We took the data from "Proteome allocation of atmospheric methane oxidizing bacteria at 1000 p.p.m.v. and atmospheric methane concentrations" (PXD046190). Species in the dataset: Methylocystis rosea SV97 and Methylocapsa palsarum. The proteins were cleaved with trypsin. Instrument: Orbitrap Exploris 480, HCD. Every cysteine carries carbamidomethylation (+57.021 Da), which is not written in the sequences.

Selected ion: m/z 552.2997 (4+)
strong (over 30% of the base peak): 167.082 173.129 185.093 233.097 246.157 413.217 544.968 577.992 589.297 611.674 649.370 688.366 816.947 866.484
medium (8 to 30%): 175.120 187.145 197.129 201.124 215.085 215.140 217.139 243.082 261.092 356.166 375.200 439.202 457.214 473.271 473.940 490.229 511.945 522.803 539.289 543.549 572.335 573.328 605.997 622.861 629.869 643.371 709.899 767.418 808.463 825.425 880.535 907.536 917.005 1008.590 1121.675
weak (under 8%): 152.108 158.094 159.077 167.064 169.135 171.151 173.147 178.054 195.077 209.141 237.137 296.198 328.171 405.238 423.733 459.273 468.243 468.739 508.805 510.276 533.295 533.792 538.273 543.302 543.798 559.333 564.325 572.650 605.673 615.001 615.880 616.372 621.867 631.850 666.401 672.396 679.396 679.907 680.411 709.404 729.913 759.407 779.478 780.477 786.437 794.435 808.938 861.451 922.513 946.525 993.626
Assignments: y1 (175.120), y2 (246.157), y3 (375.200), y4 (490.229), y5 (589.297), y6 (688.366), y7 (825.425), y7^2 (413.217), y9^2 (533.792), y11^2 (631.850), y12^2 (709.899), y13^2 (767.418), y13^3 (511.945), y14^2 (816.947), y14^3 (544.968), y15^2 (866.484), y15^3 (577.992), y16^2 (917.005), y16^3 (611.674), y17^3 (649.370), b2 (261.092), y1-NH3 (158.094), y8-H2O^2 (468.243), b2-H2O (243.082), b3-H2O (356.166), b4-H2O (457.214), a2 (233.097), internal-PV-CO (169.135), internal-TV-CO (173.129), internal-LT-CO (187.145), internal-PV (197.129), internal-TV (201.124), internal-HV-CO (209.141), internal-LT (215.140), internal-HV (237.137)
Proposed peptide: EMLTVVDRPVLQHVVDEAR [99%]
Modifications: none | Calculated mass: 2205.1576 Da | Mass error: +5.5 ppm | Bonds covered: 15 of 18 | From protein: UTP--glucose-1-phosphate uridylyltransferase (SAMN05444581_10624, A0A1I3YKZ0) | Residues whose order the peaks leave open: E1-M2, P9-V10, L11-Q12